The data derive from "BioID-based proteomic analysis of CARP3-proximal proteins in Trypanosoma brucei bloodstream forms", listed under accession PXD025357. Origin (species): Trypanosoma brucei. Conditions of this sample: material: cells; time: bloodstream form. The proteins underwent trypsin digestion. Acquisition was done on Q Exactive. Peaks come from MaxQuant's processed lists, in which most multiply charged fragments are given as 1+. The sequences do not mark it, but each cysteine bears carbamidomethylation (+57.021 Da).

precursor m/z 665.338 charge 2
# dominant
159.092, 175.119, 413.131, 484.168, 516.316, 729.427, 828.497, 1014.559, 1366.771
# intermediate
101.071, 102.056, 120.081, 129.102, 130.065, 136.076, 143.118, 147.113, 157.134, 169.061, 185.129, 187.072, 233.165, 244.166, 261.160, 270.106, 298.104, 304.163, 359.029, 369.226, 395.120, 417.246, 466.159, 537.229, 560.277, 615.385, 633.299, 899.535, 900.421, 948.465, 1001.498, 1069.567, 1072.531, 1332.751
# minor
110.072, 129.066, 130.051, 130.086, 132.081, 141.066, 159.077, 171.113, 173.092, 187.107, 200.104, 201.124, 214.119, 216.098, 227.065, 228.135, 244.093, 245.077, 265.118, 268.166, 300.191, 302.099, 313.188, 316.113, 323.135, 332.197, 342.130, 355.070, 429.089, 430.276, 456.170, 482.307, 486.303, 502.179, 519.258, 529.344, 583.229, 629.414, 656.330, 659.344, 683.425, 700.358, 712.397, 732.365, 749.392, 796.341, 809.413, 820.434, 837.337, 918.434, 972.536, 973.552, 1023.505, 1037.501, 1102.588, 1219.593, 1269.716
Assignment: EGEDAVNVVLER 0.99
Modifications: none | Molecular formula: C55H92N16O22 | Theoretical neutral mass: 1328.6572 Da | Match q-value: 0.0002 | Organism: Trypanosoma brucei | Order not fixed by the main ion series: E1-G2
Peak identities: 729.427 [y6+]; 828.497 [y7+]; 413.131 [b4-H2O+]; 516.316 [y4+]; 1014.559 [y9+]; 484.168 [b5-H2O+]; 175.119 [y1+]; 615.385 [y5+]; 417.246 [y3+]; 298.104 [b3-H2O+]; 102.056 [a1+]; 899.535 [y8+]; 187.072 [b2+]; 169.061 [b2-H2O+]; 304.163 [y2+]; 143.118 [int(AV-CO)]; 171.113 [int(AV)]; 316.113 [b3+]; 159.077 [a2+]; 245.077 [int(ED)]; 313.188 [int(VNV)]; 502.179 [b5+]; 712.397 [y6-NH3+]; 302.099 [int(GED)]; 656.330 [precursor-H2O++]; 214.119 [int(VN)]; 227.065 [int(ED-H2O)]